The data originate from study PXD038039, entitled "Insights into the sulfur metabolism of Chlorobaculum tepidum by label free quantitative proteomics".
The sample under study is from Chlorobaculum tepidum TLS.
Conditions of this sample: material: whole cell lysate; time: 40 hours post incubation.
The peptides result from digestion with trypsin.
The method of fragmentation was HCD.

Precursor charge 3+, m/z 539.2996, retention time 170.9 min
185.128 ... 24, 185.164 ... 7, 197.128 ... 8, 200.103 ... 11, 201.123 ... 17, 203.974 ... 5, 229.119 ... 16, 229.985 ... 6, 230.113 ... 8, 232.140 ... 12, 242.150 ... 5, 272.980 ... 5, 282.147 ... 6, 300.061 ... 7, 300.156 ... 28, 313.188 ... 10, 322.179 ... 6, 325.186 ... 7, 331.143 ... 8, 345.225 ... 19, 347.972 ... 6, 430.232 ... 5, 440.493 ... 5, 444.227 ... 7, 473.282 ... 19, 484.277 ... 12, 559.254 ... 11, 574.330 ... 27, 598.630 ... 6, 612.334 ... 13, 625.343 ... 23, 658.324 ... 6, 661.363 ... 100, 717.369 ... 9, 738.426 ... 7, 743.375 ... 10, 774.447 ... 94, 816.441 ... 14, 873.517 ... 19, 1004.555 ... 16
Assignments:
- b2, 185.128
- int AQ, 200.103
- int LS, 201.123
- int LD, 229.119
- int TQ, 230.113
- y2, 232.140
- int QL, 242.150
- b3-H2O, 282.147
- b3, 300.156
- int LAQ, 313.188
- y6-H2O 2+, 322.179
- int AQM, 331.143
- y3, 345.225
- int LSTQ, 430.232
- int LAQM, 444.227
- y4, 473.282
- b5, 484.277
- y5, 574.330
- b6, 612.334
- y6, 661.363
- b7, 743.375
- y7, 774.447
- y8, 873.517
- y9, 1004.555
Candidate sequences: {"ALDLAQMVLSTQLGR": "99%"}
PTMs: none; Molecular formula: C69H122N20O22S; Theoretical neutral mass: 1614.8763 Da; Matched intensity: 79%; Backbone bonds with an ion: 11 of 14; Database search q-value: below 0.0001; Protein match: FusA/NodT family protein (CT0376, Q8KFF1); Location: 213-227; Taxon: Chlorobaculum tepidum; Measured neutral mass: 1614.877 Da